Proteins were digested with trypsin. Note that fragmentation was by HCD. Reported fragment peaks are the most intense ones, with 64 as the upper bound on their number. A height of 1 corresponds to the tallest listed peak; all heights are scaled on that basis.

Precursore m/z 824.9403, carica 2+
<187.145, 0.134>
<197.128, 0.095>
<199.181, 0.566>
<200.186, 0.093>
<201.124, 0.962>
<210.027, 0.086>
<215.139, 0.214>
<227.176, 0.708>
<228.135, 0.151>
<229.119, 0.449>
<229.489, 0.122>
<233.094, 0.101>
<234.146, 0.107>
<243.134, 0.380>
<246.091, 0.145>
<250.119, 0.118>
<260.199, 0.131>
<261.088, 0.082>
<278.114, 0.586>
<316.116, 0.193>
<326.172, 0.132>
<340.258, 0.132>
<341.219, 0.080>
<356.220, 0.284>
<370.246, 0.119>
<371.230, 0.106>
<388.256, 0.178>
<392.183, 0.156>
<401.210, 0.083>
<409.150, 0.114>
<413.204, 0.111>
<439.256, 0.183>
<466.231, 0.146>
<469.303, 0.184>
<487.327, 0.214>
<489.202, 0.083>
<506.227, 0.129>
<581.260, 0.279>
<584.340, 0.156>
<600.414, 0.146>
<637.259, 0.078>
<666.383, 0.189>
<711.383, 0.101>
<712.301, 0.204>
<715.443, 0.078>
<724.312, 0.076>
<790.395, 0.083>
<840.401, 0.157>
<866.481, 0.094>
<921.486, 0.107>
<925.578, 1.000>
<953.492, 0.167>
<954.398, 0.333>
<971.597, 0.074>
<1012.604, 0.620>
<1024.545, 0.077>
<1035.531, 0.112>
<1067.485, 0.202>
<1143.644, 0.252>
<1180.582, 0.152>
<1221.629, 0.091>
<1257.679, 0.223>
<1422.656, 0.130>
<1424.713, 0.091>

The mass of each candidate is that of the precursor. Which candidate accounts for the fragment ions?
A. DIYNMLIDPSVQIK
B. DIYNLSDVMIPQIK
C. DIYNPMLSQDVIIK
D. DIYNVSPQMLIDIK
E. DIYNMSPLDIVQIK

E, i.e. DIYNMSPLDIVQIK. The matched b and y ions number 10 for A, 7 for B, 7 for C, 6 for D and 13 for E.

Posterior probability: 99%
Assignments: 201.124 a2+; 229.119 b2+; 260.199 y2+; 326.172 internal PLD; 341.219 internal IVQ; 370.246 y3-H2O+; 371.230 y3-NH3+; 388.256 y3+; 392.183 b3+; 413.204 internal SPLD; 439.256 internal PLDI; 487.327 y4+; 489.202 b4-NH3+; 506.227 b4+; 600.414 y5+; 637.259 b5+; 666.383 internal PLDIVQ; 715.443 y6+; 925.578 y8+; 1012.604 y9+; 1143.644 y10+; 1257.679 y11+